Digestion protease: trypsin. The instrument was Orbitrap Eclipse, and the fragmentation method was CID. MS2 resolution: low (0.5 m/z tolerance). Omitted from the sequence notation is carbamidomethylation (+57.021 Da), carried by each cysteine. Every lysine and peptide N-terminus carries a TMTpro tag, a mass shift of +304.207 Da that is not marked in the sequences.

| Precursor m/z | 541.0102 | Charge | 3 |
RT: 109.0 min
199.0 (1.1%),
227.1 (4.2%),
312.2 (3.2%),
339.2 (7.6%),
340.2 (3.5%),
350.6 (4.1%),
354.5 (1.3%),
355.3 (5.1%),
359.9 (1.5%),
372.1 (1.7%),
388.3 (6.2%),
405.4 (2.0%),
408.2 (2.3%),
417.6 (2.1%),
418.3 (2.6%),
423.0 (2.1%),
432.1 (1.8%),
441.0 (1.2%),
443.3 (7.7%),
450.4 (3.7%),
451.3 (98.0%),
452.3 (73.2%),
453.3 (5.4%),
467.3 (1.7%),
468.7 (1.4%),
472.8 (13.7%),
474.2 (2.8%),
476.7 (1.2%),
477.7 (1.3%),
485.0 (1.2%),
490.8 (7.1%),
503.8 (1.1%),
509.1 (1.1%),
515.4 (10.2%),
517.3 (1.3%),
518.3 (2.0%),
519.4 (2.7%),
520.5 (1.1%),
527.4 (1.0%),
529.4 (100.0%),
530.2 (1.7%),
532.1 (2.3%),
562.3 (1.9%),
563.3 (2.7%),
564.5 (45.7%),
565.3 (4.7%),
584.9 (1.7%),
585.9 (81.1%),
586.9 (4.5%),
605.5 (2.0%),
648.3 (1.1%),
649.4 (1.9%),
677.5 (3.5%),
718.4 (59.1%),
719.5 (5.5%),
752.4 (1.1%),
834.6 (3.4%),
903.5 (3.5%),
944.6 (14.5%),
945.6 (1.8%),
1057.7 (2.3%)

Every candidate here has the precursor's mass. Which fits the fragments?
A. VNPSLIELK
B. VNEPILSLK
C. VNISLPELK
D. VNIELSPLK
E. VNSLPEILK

VNSLPEILK (E). Compare the matched b and y ions: 5 for A, 4 for B, 7 for C, 4 for D and 12 for E.

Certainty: 0.99
Assignments: 339.2 -> y3(2+); 443.3 -> y5-H2O(2+); 451.3 -> y1; 472.8 -> b6(2+); 529.4 -> b7(2+); 564.5 -> y2; 565.3 -> y2 M+1; 585.9 -> b8(2+); 677.5 -> y3; 718.4 -> b4; 719.5 -> b4 M+1; 903.5 -> y5; 944.6 -> b6; 945.6 -> b6 M+1; 1057.7 -> b7